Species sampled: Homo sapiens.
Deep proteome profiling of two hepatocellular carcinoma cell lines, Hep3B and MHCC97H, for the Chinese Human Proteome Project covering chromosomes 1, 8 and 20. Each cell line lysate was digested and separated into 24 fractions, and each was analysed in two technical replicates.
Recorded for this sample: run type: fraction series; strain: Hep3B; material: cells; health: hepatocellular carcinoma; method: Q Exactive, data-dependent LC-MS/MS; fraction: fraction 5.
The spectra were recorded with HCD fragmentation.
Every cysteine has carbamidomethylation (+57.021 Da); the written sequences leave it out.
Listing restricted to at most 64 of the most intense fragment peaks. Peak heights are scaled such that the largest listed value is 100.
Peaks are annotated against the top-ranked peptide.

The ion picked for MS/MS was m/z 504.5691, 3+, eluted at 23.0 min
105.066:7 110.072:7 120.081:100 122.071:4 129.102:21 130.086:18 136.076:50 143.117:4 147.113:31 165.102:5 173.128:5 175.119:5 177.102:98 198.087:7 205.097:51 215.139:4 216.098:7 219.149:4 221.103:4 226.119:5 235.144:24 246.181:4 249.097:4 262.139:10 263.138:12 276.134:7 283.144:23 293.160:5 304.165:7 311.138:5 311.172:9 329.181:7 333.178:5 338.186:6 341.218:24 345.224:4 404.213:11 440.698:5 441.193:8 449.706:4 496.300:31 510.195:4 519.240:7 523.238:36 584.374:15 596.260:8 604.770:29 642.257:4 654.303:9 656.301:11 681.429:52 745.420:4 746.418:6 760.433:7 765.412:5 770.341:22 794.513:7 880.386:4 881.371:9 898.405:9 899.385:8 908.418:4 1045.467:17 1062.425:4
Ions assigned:
| m/z | ion |
|---|---|
| 147.11 | y1 |
| 262.14 | y2 |
| 333.18 | y3 |
| 404.21 | y4 |
| 519.24 | y5 |
| 656.30 | y6 |
| 770.34 | y7 |
| 898.41 | y8 |
| 449.71 | y8++ |
| 1045.47 | y9 |
| 523.24 | y9++ |
| 604.77 | y10++ |
| 654.30 | y11++ |
| 205.10 | b2 |
| 304.17 | b3 |
| 129.10 | y1-H2O |
| 130.09 | y1-NH3 |
| 880.39 | y8-H2O |
| 881.37 | y8-NH3 |
| 440.70 | y8-H2O++ |
| 441.19 | y8-NH3++ |
| 596.26 | y10-NH3++ |
| 177.10 | a2 |
| 235.14 | internal VY-CO |
| 263.14 | internal VY |
| 276.13 | internal FQ |
| 283.14 | internal YF-CO |
| 311.14 | internal YF |
| 110.07 | imm. H |
| 120.08 | imm. F |
| 136.08 | imm. Y |
Interpretation: GFVYFQNHDAADK, high, 99%
Elemental formula: C69H94N18O21
Monoisotopic mass: 1510.6841 Da
Precursor mass error: +0.9 ppm
Bond coverage: 11 of 12
Precursor neutral mass: 1510.685 Da